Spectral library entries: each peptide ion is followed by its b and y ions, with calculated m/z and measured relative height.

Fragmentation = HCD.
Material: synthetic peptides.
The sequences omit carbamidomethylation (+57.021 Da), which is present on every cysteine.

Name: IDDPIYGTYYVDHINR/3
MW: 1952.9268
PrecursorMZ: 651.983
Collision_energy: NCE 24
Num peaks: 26
175.12 20 y1
229.12 250 b2
270.16 10 y4²⁺
289.16 20 y2
344.15 240 b3
402.25 20 y3
441.20 80 b4
458.74 10 y7²⁺
539.30 70 y4
540.27 40 y8²⁺
554.28 50 b5
590.79 40 y9²⁺
619.30 410 y10²⁺
654.33 70 y5
700.83 699 y11²⁺
717.35 30 b6
753.40 40 y6
757.38 200 y12²⁺
805.90 999 y13²⁺
863.42 470 y14²⁺
916.46 70 y7
920.93 410 y15²⁺
1079.53 60 y8
1180.57 20 y9
1237.60 80 y10
1400.66 80 y11

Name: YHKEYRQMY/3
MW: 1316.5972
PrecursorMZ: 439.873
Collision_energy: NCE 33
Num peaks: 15
182.08 599 y1
301.13 999 b2
313.12 40 y2
429.22 40 b3
439.22 260 b6²⁺
503.25 330 b7²⁺
509.24 90 y7²⁺
558.27 50 b4
568.77 80 b8²⁺
577.77 320 y8²⁺
597.28 60 y4
877.43 30 b6
889.39 280 y6
1005.49 20 b7
1017.48 130 y7

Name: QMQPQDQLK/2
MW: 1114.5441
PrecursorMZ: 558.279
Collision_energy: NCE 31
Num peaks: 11
147.11 90 y1
260.11 140 b2
260.20 60 y2
364.70 200 y6²⁺
388.16 70 b3
388.26 80 y3
503.28 120 y4
631.34 70 y5
728.39 999 y6
856.45 60 y7
987.49 30 y8

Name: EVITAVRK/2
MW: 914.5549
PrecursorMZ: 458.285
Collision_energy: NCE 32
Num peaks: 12
147.11 20 y1
229.12 280 b2
287.69 70 y5²⁺
303.21 50 y2
342.20 10 b3
344.23 130 y6²⁺
393.76 30 y7²⁺
402.28 100 y3
473.32 340 y4
574.37 999 y5
687.45 619 y6
786.52 20 y7

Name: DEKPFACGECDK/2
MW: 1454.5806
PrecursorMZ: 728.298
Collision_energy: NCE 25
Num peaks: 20
147.11 40 y1
245.08 40 b2
262.14 20 y2
373.17 80 b3
422.17 40 y3
470.22 20 b4
542.22 110 y9²⁺
606.26 350 y10²⁺
608.23 50 y5
617.29 30 b5
670.78 370 y11²⁺
688.33 30 b6
768.27 80 y6
839.30 80 y7
848.36 20 b7
986.37 60 y8
1034.42 20 b9
1083.42 999 y9
1211.52 20 y10
1309.48 30 b11

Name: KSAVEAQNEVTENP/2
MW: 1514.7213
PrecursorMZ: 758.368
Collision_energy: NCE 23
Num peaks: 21
116.07 420 y1
230.11 549 y2
359.16 100 y3
386.24 130 b4
460.20 160 y4
479.24 180 b9²⁺
515.28 150 b5
528.77 180 b10²⁺
559.27 50 y5
579.29 290 b11²⁺
586.32 120 b6
643.81 260 b12²⁺
700.84 999 b13²⁺
714.38 180 b7
802.36 30 y7
828.42 70 b8
957.46 250 b9
1056.53 749 b10
1157.58 190 b11
1286.62 390 b12
1400.67 140 b13

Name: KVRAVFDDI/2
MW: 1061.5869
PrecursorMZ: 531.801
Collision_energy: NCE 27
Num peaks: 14
132.10 230 y1
247.13 270 y2
351.23 80 b6²⁺
362.16 50 y3
384.27 40 b3
408.74 340 b7²⁺
466.25 999 b8²⁺
509.22 50 y4
554.38 200 b5
701.45 210 b6
816.47 320 b7
835.43 90 y7
931.50 490 b8
934.50 130 y8

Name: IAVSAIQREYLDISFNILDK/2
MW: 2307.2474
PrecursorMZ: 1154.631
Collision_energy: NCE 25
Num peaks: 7
375.22 666 y3
836.45 333 y7
949.54 666 y8
967.52 666 b17²⁺
1244.70 333 b11
1359.73 999 b12
1472.81 666 b13

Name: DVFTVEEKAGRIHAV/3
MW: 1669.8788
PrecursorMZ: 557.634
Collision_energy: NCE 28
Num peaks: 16
118.09 20 y1
189.12 20 y2
215.10 180 b2
326.18 30 y3
362.17 30 b3
463.22 10 b4
490.79 30 y9²⁺
555.31 90 y10²⁺
604.84 190 y11²⁺
652.39 20 y6
655.36 380 y12²⁺
723.43 40 y7
728.90 999 y13²⁺
741.89 20 b13²⁺
851.52 20 y8
980.56 10 y9

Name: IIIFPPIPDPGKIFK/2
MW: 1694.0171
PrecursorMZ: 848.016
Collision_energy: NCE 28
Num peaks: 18
147.11 20 y1
227.18 310 b2
294.18 40 y2
340.26 410 b3
407.27 10 y3
487.33 100 b4
584.38 30 b5
604.86 999 y11²⁺
678.39 170 y12²⁺
689.43 280 y6
734.93 50 y13²⁺
794.52 30 b7
901.51 120 y8
1006.60 20 b9
1111.65 160 y10
1208.70 709 y11
1355.77 60 y12
1468.86 30 y13

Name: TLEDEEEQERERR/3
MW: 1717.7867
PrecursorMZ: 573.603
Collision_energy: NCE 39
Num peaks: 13
166.11 10 y2²⁺
175.12 999 y1
215.14 320 b2
308.69 50 y4²⁺
331.22 80 y2
437.24 70 y6²⁺
460.26 40 y3
501.76 70 y7²⁺
566.28 90 y8²⁺
630.80 190 y9²⁺
688.31 140 y10²⁺
752.83 260 y11²⁺
809.38 20 y12²⁺

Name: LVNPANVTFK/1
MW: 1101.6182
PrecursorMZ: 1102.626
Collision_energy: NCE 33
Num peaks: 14
147.11 60 y1
213.16 140 b2
294.18 100 y2
327.20 370 b3
395.23 310 y3
424.26 70 b4
494.30 270 y4
495.29 240 b5
608.34 390 y5
609.34 280 b6
708.40 310 b7
776.43 999 y7
809.45 90 b8
890.47 420 y8